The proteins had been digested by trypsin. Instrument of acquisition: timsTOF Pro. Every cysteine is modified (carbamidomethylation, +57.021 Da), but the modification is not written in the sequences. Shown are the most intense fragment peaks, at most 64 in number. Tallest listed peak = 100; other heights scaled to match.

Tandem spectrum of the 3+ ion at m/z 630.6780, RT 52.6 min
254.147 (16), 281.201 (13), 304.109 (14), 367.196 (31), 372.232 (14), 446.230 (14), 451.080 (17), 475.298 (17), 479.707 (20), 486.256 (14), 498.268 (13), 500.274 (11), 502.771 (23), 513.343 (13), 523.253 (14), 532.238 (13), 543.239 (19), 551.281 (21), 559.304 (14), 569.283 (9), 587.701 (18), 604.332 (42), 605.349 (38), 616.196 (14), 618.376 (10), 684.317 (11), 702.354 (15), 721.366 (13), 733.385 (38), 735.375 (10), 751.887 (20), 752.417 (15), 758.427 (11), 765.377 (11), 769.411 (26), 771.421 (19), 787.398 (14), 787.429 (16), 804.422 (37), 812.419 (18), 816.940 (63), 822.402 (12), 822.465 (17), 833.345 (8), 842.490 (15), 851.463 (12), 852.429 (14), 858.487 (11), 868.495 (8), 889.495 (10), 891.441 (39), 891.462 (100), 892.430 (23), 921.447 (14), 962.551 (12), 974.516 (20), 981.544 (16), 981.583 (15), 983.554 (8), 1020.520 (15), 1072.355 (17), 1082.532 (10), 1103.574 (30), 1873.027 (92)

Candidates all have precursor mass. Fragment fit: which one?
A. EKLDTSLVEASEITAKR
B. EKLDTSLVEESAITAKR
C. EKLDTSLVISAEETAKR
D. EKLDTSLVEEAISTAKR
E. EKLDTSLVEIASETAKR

Candidate C: EKLDTSLVISAEETAKR.

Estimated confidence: 99%
Fragment ions: 367.196 y(6)++, 446.230 y(8)++, 475.298 y(4), 486.256 b(4), 502.771 y(9)++, 733.385 y(6), 751.887 y(14)-NH3++, 769.411 b(7)-H2O, 787.398 y(7)-NH3, 804.422 y(7), 816.940 y(15)++, 891.462 y(8)